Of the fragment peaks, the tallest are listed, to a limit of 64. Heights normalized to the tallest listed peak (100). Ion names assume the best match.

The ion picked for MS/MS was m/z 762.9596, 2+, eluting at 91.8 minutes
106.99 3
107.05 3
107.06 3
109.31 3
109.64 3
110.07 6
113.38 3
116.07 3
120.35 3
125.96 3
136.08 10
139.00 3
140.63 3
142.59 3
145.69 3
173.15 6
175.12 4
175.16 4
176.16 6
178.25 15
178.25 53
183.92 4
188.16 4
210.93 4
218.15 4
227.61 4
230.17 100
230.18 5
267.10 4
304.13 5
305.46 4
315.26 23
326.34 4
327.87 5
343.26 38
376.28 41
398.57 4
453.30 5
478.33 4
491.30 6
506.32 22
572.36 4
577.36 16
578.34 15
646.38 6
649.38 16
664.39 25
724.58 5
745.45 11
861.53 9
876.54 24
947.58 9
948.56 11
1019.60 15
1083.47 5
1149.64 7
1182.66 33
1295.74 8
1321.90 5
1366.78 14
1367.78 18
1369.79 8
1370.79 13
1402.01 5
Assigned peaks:
376.28,y1 +K(tmt)
491.30,y2 +D
578.34,y3 +S
649.38,y4 +A
861.53,y6 +VL
948.56,y7 +S
1019.60,y8 +A
1182.66,y9 +Y
343.26,b1 +(tmt)-I
506.32,b2 +Y
577.36,b3 +A
664.39,b4 +S
876.54,b6 +VL
947.58,b7 +A
1149.64,b9 +SD
646.38,b4-H2O
745.45,b5-H2O
315.26,a1
478.33,a2
136.08,immonium Y
230.17,whole tag
Best candidate: (tmt)-IYASVLASDK(tmt)
Confidence: 99%
PTMs: a TMT 6/10/11-plex tag on the N-terminus and a TMT 6/10/11-plex tag on K10 | Calculated mass: 1523.8965 Da | Precursor error: +5.3 ppm | Backbone bonds with an ion: 8 of 9 | Measured neutral mass: 1523.905 Da

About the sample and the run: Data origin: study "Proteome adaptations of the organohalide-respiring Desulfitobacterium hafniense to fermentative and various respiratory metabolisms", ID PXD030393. Sample species: Desulfitobacterium hafniense DCB-2. Sample details: strain: DCB-2; material: cells; extract: OFF-Gel peptide fraction; fraction: 04. The digestion used trypsin. Instrument: Orbitrap Fusion Lumos, HCD.